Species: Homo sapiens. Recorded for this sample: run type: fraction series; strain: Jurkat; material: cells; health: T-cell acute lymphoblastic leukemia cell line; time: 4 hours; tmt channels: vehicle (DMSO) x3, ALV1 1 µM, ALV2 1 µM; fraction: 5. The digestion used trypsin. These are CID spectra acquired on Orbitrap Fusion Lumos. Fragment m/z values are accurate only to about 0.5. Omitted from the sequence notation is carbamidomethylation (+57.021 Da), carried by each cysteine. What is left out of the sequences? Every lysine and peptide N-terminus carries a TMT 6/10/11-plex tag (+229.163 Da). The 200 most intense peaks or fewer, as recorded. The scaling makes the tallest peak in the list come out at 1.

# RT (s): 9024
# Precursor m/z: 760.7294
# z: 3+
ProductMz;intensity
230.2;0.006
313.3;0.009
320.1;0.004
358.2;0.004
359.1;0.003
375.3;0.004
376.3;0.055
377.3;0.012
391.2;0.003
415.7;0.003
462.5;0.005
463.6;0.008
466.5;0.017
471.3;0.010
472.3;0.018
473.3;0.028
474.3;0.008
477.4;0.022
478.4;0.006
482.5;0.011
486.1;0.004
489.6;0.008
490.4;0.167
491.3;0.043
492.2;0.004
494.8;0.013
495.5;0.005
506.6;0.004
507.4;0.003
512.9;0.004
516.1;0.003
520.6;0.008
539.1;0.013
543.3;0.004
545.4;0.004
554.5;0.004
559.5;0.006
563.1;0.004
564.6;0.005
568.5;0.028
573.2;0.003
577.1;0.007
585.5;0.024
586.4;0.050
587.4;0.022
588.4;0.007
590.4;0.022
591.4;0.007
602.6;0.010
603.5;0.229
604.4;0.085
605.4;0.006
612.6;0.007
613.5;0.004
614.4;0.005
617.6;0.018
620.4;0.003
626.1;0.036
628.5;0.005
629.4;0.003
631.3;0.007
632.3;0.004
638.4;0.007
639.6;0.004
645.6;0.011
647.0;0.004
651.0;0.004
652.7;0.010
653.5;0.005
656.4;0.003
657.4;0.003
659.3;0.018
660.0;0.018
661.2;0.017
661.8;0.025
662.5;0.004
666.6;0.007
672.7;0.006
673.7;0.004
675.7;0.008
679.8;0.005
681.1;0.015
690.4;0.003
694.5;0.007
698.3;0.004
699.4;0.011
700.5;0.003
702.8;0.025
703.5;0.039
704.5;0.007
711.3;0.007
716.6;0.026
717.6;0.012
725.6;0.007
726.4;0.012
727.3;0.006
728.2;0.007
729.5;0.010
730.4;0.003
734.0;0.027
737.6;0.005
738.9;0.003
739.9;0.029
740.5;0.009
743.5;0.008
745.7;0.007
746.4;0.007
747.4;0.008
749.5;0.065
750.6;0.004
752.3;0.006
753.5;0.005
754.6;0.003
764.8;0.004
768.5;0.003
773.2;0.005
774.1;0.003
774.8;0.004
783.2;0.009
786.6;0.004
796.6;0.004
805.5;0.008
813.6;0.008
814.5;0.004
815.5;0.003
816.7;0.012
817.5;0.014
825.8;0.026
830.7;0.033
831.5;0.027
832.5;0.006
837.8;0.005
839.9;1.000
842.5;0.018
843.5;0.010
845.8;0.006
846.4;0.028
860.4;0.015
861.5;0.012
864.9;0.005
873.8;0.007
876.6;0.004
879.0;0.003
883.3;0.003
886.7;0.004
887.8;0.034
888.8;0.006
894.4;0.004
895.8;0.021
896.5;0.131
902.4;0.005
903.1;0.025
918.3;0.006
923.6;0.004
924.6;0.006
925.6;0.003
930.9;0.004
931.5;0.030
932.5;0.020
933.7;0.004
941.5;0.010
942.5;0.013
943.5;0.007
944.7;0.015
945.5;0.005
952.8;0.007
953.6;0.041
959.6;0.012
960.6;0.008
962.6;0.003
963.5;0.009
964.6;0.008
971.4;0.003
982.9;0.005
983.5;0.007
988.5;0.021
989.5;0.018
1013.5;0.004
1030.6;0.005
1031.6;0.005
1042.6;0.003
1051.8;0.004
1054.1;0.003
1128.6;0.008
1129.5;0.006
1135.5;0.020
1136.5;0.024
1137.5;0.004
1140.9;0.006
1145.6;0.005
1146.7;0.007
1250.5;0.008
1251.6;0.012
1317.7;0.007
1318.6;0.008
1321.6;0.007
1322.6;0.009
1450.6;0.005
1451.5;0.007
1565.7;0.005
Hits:
#1 QLCDNAGFDAT(fo)NILNK (90%)
Modified residues: formylation on T11
Explained intensity: 52%
Bond coverage: 8 of 15
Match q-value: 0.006
Protein match: T-complex protein 1 subunit eta (CCT7, Q99832)
Residues: 448-463
Order not shown by the fragments: Q1-A6, A10-N12
Matched peaks: 376.3 y_1, 490.4 y_2, 603.5 y_3, 716.6 y_4, 931.5 b_6, 988.5 b_7, 1135.5 b_8, 568.5 b_8²⁺, 626.1 b_9²⁺, 839.9 b_13²⁺, 473.3 y_2-NH3, 585.5 y_3-H2O, 586.4 y_3-NH3, 377.3 y_1 isotope, 474.3 y_2-NH3 isotope, 491.3 y_2 isotope, 587.4 y_3-NH3 isotope, 604.4 y_3 isotope, 717.6 y_4 isotope, 932.5 b_6 isotope